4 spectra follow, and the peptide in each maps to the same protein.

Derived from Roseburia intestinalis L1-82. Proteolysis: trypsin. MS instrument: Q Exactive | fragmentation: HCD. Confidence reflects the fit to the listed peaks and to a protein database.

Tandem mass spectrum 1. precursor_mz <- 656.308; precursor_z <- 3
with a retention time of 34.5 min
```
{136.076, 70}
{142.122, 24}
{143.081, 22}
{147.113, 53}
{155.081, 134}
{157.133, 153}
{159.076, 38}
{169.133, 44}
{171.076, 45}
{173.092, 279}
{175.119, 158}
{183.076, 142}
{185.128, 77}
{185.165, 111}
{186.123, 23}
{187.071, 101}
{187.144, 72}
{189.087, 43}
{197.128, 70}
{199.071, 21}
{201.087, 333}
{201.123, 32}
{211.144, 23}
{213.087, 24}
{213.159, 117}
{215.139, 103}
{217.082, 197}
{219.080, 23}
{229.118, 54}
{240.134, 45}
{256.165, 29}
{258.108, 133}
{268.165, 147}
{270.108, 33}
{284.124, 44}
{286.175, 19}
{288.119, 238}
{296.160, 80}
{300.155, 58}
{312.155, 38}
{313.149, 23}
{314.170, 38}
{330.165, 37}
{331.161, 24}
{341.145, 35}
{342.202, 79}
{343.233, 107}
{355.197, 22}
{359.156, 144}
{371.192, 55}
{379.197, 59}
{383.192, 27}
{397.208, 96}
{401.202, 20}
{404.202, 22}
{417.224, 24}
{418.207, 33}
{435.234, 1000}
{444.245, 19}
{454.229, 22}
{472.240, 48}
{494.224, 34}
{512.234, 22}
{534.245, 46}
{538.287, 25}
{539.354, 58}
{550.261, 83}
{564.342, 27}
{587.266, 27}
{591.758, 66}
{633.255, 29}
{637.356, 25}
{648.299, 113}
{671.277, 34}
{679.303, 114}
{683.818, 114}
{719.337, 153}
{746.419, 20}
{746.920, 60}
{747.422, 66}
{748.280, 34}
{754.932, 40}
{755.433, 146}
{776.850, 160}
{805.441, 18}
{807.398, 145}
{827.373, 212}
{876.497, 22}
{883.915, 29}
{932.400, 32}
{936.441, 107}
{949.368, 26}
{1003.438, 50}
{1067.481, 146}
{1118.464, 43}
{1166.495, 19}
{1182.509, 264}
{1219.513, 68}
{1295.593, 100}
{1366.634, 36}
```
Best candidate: EAITDAALDMEKEDPYR (confidence 99%)
Fragment assignments:
435.234: y3
201.087: b2
173.092: a2
1182.509: y9
288.119: internal-TDA
827.373: y14^2
217.082: internal-TD
776.850: y13^2
175.119: y1
157.133: internal-AI-28
719.337: y12^2
1067.481: y8
807.398: y6
359.156: internal-TDAA
183.076: b2-18
258.108: internal-DAA
679.303: y5
683.818: y11^2
648.299: y10^2
936.441: y7
215.139: internal-IT
187.071: internal-DA
1295.593: y10
397.208: b4-18
550.261: y4
296.160: b3-18
185.128: internal-AI
187.144: internal-IT-28
136.076: Imm-Y
197.128: internal-IT-18
591.758: y9^2
300.155: internal-ALD
371.192: internal-DAAL
229.118: internal-LD
534.245: y8^2
189.087: internal-TD-28
312.155: internal-ITD-18
159.076: internal-DA-28
314.170: b3
330.165: internal-ITD
1366.634: y11
270.108: internal-TDA-18
418.207: y3-17
201.123: internal-LD-28
883.915: y15^2
256.165: internal-AAL
417.224: y3-18
213.087: internal-DP
512.234: b5-18
404.202: y6^2
143.081: internal-AA
199.071: internal-TD-18
401.202: internal-AITD
286.175: a3

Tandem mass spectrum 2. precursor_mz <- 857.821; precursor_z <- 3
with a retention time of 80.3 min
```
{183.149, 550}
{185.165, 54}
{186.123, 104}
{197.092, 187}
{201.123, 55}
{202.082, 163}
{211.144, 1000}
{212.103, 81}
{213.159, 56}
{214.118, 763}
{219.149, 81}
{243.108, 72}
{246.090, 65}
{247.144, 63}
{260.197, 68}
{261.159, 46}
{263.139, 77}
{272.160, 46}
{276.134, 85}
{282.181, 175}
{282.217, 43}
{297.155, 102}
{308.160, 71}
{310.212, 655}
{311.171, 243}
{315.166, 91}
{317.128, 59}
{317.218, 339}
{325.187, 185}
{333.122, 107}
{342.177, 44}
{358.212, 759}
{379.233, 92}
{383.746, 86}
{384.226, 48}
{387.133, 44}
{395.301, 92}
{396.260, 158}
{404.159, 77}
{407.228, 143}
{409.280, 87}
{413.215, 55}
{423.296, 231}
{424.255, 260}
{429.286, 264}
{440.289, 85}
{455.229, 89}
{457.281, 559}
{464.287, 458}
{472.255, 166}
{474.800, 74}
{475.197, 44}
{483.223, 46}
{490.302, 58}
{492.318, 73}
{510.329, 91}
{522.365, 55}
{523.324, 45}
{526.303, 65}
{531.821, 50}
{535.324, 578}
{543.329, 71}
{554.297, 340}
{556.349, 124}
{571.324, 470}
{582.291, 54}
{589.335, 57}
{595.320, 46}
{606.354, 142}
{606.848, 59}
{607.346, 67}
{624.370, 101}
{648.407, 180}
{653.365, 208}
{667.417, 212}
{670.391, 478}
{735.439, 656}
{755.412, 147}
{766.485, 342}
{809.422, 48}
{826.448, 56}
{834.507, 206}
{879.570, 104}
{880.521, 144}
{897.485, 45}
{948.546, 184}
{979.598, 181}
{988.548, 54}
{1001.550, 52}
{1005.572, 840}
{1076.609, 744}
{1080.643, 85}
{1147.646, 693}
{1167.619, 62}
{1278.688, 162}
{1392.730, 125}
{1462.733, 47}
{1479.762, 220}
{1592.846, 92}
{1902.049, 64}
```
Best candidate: VNPLFVPLVISNMAAGNVSIAFGLK (confidence 99%)
Fragment assignments:
211.144: internal-PL
1005.572: y10
214.118: b2
358.212: internal-PLF
1076.609: y11
1147.646: y12
735.439: y7
310.212: internal-VPL
535.324: y5
457.281: internal-PLFV
183.149: internal-PL-28
670.391: b6
571.324: b5
464.287: y4
554.297: b5-17
317.218: y3
424.255: b4
311.171: b3
423.296: internal-PLVI
1479.762: y15
667.417: internal-PLFVPL
653.365: b6-17
834.507: y8
197.092: b2-17
325.187: internal-NPL
948.546: y9
979.598: b9
648.407: y6
472.255: internal-NPLF
202.082: internal-SN
1278.688: y13
396.260: a4
880.521: b8
407.228: b4-17
1392.730: y14
333.122: internal-SNM
186.123: a2
297.155: internal-ISN-18
624.370: internal-PLVISN
1592.846: y16
315.166: internal-ISN
510.329: internal-PLVIS
409.280: internal-VPLV
276.134: internal-AFG
212.103: internal-NP
219.149: internal-FV-28
404.159: internal-SNMA
243.108: internal-AGN
543.329: a5
260.197: y2
246.090: internal-NM
1902.049: y19
247.144: internal-FV
317.128: internal-NMA
213.159: internal-LV
201.123: internal-IS
185.165: internal-LV-28
988.548: y10-17
1462.733: y15-17
272.160: internal-SIA
261.159: internal-LF
342.177: internal-AGNV

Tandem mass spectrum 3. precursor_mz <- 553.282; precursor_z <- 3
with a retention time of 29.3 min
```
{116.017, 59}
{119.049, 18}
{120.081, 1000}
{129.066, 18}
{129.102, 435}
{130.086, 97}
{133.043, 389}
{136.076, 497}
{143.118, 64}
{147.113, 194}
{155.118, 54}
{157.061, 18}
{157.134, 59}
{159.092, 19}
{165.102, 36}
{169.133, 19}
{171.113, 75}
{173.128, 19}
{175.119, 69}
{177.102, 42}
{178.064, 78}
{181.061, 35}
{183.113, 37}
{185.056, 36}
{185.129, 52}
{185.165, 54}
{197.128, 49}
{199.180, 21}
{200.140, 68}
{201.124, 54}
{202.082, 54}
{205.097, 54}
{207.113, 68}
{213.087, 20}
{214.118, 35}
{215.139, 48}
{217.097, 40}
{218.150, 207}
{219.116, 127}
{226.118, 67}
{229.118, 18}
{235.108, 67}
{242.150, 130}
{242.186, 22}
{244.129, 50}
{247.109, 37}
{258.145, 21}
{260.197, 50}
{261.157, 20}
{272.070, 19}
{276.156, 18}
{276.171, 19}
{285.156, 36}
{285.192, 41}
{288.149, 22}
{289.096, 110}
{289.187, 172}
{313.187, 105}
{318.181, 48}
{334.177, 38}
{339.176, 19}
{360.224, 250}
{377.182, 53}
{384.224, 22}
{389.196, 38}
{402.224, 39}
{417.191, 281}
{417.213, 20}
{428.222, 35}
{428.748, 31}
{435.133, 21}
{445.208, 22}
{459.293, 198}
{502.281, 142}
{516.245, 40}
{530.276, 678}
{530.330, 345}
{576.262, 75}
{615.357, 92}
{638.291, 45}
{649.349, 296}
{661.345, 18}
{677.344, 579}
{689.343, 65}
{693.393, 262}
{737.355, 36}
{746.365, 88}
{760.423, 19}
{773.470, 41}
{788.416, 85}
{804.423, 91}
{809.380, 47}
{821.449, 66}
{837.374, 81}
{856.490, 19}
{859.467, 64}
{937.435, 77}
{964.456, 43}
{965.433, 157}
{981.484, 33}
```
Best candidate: RMELFC(cam)QYAVAAAK (confidence 99%)
Fragment assignments:
120.081: Imm-F
530.276: b4
677.344: b5
136.076: Imm-Y
129.102: y1-18
133.043: Imm-C(cam)
530.330: y6
649.349: a5
417.191: b3
693.393: y7
360.224: y4
218.150: y2
459.293: y5
147.113: y1
289.187: y3
965.433: b7
502.281: a4
242.150: internal-AVA
289.096: internal-C(cam)Q
313.187: internal-AVAA
130.086: y1-17
804.423: y8-17
837.374: b6
937.435: a7
171.113: internal-AV
207.113: internal-YA-28
200.140: y2-18
235.108: internal-YA
821.449: y8
143.118: internal-AV-28
201.124: y2-17
809.380: a6
964.456: y9-17
389.196: a3
334.177: internal-YAV
214.118: internal-AAA
981.484: y9
288.149: b2
339.176: b5^2

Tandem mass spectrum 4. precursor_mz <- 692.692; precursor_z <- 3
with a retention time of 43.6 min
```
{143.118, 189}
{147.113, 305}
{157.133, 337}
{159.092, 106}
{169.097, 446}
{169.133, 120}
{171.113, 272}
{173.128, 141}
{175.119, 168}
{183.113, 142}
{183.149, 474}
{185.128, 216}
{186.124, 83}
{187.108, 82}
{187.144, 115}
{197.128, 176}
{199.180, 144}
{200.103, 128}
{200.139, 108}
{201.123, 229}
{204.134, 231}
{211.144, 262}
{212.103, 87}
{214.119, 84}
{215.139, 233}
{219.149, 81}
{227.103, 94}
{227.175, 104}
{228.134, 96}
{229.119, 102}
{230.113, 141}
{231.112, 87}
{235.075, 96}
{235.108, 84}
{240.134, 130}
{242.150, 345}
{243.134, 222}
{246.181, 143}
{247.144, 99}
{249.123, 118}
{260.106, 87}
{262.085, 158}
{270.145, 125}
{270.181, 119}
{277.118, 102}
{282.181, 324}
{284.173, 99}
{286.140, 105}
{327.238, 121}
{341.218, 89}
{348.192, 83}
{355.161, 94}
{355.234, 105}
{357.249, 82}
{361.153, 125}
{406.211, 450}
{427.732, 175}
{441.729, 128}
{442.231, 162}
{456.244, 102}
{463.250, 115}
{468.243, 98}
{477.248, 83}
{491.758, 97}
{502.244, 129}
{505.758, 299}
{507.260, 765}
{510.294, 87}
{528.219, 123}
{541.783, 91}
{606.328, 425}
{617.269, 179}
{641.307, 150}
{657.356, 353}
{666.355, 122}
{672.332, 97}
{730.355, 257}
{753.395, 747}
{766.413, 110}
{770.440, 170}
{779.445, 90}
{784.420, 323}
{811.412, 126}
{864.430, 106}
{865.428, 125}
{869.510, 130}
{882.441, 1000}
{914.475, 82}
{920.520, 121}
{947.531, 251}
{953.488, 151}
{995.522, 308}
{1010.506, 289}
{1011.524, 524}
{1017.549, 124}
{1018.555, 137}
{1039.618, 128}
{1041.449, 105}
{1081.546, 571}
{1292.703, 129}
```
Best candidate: SM(ox)VGHLLGAAGAIEFVTC(cam)VK (confidence 99%)
Fragment assignments:
882.441: b9
507.260: y4
753.395: y6
1081.546: b12
406.211: y3
606.328: y5
242.150: internal-LGA
995.522: y8
147.113: y1
505.758: b11^2
1010.506: b11
953.488: b10
641.307: b6
246.181: y2
1018.555: b12-64 isotope
200.103: internal-GAA
441.729: b9^2
811.412: b8
361.153: internal-VTC(cam)
270.145: b3-64
1017.549: b12-64
528.219: b5
766.413: y15-17^2
355.234: internal-LLGA
468.243: b10-18^2
235.075: b2
477.248: b10^2
348.192: internal-FVT

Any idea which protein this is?
3-oxoacyl-[acyl-carrier-protein] synthase 2 (fabF, A0AAQ2Z629).

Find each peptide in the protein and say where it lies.
RMELFCQYAVAAAK (69-82), EAITDAALDMEKEDPYR (83-99), VNPLFVPLVISNMAAGNVSIAFGLK (129-153), SMVGHLLGAAGAIEFVTCVK (335-354).

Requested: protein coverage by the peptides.
The peptides cover 76 of the 411 residues, i.e. 18%.